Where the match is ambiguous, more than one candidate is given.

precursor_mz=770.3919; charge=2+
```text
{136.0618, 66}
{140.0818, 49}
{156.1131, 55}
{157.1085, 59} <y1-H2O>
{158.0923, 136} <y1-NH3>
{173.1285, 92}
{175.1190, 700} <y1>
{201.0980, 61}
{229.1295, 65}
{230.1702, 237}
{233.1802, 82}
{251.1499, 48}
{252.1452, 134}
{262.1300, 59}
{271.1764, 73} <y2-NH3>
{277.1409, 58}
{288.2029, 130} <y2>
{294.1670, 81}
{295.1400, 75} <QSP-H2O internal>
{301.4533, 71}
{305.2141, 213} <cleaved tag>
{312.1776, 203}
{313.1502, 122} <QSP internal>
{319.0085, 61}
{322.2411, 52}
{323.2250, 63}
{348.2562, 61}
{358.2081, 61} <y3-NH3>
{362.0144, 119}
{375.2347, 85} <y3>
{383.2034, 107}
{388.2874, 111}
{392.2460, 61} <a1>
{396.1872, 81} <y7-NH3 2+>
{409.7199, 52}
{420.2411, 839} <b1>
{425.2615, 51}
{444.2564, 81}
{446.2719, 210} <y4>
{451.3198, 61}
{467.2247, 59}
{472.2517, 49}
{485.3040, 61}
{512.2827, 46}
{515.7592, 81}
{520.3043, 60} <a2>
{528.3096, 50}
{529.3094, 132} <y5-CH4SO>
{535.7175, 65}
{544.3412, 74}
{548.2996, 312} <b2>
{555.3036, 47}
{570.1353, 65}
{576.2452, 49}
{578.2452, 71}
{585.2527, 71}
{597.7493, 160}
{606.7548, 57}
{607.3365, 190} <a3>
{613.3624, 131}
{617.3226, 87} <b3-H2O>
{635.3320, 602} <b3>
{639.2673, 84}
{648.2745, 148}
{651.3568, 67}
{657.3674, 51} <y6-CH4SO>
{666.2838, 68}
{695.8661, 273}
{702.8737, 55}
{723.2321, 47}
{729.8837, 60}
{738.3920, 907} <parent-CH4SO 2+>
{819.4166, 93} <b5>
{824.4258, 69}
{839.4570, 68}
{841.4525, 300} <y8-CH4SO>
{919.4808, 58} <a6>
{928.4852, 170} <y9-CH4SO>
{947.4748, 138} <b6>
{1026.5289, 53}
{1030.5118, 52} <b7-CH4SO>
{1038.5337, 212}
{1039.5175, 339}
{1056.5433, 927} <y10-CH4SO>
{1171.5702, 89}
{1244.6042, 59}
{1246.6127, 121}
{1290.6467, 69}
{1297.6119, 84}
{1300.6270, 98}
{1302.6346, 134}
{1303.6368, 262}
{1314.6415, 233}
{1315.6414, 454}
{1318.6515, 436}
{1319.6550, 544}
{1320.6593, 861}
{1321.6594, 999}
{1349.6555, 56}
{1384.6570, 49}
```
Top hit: [TMTpro]-DQSPSQM[Oxidation]ASLR, confident, 99%
Modified residues: a TMTpro tag on the N-terminus and oxidation on M7
Error: +0.6 ppm
Matched intensity: 42%
Bond coverage: 9 of 10
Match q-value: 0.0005
Protein: Heme oxygenase 1 (Hmox1, P14901)
Taxon: Mus musculus
Observed mass: 1538.769 Da
Order not fixed by the main ion series: P4-S5

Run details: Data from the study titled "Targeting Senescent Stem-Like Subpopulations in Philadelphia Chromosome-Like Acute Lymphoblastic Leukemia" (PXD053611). Organism: Mus musculus. Conditions of this sample: run type: fraction series; material: leukemia cells from xenograft; health: CRLF2-rearranged Ph-like B-cell acute lymphoblastic leukemia; treatment: ruxolitinib in vivo; extract: TiO2 phosphopeptide enrichment; mixed channels: ruxolitinib 0, 3, 7, 28, 56 days in two xenograft models; fraction: 2. Proteins were proteolysed with trypsin. Fragmentation by HCD; spectra measured on Q Exactive HF.